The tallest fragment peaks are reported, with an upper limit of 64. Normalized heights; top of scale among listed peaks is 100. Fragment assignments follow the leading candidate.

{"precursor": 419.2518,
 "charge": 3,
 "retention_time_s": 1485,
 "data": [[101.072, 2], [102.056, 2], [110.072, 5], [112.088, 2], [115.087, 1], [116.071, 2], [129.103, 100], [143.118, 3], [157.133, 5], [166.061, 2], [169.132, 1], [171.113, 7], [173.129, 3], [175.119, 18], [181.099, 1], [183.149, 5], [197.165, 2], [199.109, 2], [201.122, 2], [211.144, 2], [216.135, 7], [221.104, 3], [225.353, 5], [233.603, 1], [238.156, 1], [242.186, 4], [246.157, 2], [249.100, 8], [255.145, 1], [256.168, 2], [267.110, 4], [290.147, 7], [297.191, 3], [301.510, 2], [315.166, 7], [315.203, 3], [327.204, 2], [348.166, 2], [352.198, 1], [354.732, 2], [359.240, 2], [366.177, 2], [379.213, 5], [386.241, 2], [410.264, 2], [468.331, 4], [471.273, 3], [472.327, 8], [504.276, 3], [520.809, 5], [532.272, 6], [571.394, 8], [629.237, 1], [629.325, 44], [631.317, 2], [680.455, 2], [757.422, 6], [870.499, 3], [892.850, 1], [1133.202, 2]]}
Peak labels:
| m/z | ion |
|---|---|
| 175.119 | y1 +R |
| 290.147 | y2 +D |
| 532.272 | y4 +LE |
| 629.325 | y5 +P |
| 315.166 | y5^2 |
| 757.422 | y6 +K |
| 379.213 | y6^2 |
| 870.499 | y7 +I |
| 471.273 | y8^2 +A |
| 520.809 | y9^2 +V |
| 216.135 | b2 +SK |
| 315.203 | b3 +V |
| 386.241 | b4 +A |
| 199.109 | b2-NH3 |
| 297.191 | b3-H2O |
| 102.056 | immonium E |
| 112.088 | immonium R-NH3 |
Best match: SKVAIKPLEDR (prob. 0.99)
Mods: none
Monoisotopic mass: 1254.7296 Da
Mass error: +3.2 ppm
Explained intensity: 36%
Backbone bonds with an ion: 8 of 10
Protein's organism: Streptomyces peucetius
Neutral mass: 1254.734 Da

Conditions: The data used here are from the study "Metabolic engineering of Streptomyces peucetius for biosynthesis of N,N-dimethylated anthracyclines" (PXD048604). The sample under study is from Streptomyces peucetius subsp. caesius. The protease used was trypsin. Fragmentation: HCD; instrument: Q Exactive HF.